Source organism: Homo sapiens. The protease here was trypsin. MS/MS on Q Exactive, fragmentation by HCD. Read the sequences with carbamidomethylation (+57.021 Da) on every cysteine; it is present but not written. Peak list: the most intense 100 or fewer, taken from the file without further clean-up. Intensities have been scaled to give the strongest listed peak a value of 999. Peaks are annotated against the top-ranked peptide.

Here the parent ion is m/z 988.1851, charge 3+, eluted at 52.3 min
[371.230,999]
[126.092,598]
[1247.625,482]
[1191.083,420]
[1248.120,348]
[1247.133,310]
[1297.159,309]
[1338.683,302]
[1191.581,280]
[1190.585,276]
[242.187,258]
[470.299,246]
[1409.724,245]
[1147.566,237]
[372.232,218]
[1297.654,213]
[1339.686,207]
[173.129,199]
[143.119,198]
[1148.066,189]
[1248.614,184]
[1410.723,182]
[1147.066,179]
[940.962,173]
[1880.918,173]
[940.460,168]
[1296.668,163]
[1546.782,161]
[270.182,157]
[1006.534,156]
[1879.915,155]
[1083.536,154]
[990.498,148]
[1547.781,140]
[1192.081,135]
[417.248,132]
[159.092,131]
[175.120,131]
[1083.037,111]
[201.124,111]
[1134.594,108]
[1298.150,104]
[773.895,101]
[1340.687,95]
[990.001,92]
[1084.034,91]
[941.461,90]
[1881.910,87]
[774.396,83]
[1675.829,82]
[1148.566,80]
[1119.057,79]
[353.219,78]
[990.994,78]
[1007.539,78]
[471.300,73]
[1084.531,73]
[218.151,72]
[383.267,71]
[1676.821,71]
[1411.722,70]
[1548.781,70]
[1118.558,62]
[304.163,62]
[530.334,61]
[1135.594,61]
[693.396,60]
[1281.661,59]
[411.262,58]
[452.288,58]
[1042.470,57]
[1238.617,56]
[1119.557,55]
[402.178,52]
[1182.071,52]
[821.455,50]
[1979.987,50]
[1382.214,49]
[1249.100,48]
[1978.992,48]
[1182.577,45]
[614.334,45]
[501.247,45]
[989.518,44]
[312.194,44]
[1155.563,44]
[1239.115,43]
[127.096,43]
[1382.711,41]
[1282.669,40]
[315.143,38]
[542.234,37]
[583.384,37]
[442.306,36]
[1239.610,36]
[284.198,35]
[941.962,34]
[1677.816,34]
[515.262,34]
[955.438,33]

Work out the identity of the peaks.
175.120 y1, 304.163 y2, 417.248 y3, 530.334 y4, 693.396 y5, 821.455 y6, 1006.534 y8, 1134.594 y9, 1281.661 y10, 1338.683 y11, 1409.724 y12, 1546.782 y13, 773.895 y13²⁺, 1675.829 y14, 1879.915 y16, 940.460 y16²⁺, 1978.992 y17, 990.001 y17²⁺, 1083.037 y18²⁺, 1118.558 y19²⁺, 1147.066 y20²⁺, 1190.585 y21²⁺, 1247.133 y22²⁺, 1296.668 y23²⁺, 201.124 b2, 371.230 b3, 470.299 b4, 583.384 b5, 1182.071 y21-NH3²⁺, 1238.617 y22-NH3²⁺, 353.219 b3-H2O, 452.288 b4-H2O, 173.129 a2, 442.306 a4, 242.187 int(K(+42.01)V-CO), 270.182 int(K(+42.01)V), 284.198 int(LK(+42.01)), 383.267 int(LK(+42.01)V), 402.178 int(SGAW), 126.092 immonium K(ac)-NH3, 143.119 immonium K(ac), 159.092 immonium W, 127.096 immonium K(ac)-NH3 13C, 372.232 b3 13C, 471.300 b4 13C, 774.396 y13²⁺ 13C, 940.962 y16²⁺ 13C, 941.461 y16²⁺ 13C2, 941.962 y16²⁺ 13C3, 990.498 y17²⁺ 13C, 990.994 y17²⁺ 13C2, 1007.539 y8 13C, 1083.536 y18²⁺ 13C, 1084.034 y18²⁺ 13C2, 1084.531 y18²⁺ 13C3, 1119.057 y19²⁺ 13C, 1119.557 y19²⁺ 13C2, 1135.594 y9 13C, 1147.566 y20²⁺ 13C, 1148.066 y20²⁺ 13C2, 1148.566 y20²⁺ 13C3, 1182.577 y21-NH3²⁺ 13C, 1191.083 y21²⁺ 13C, 1191.581 y21²⁺ 13C2, 1192.081 y21²⁺ 13C3, 1239.115 y22-NH3²⁺ 13C, 1239.610 y22-NH3²⁺ 13C2, 1247.625 y22²⁺ 13C, 1248.120 y22²⁺ 13C2, 1248.614 y22²⁺ 13C3, 1282.669 y10 13C, 1297.159 y23²⁺ 13C, 1297.654 y23²⁺ 13C2, 1298.150 y23²⁺ 13C3, 1339.686 y11 13C, 1340.687 y11 13C2, 1410.723 y12 13C, 1411.722 y12 13C2, 1547.781 y13 13C, 1548.781 y13 13C2, 1676.821 y14 13C, 1677.816 y14 13C2, 1880.918 y16 13C, 1881.910 y16 13C2, 1979.987 y17 13C

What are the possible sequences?
1) SLK(+42.01)VLSGAWVGFEHAGFQGQQYILER: high

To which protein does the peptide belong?
Beta-crystallin A4 (CRYBA4, P53673), residues 46 to 71.

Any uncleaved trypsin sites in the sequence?
Missed sites: 0.

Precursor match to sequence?
The calculated m/z is 988.1785, so the error is +6.7 ppm.

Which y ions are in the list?
y1, y2, y3, y4, y5, y6, y8, y9, y10, y11, y12, y13, y14, y16, y17, y18, y19, y20, y21, y22 and y23.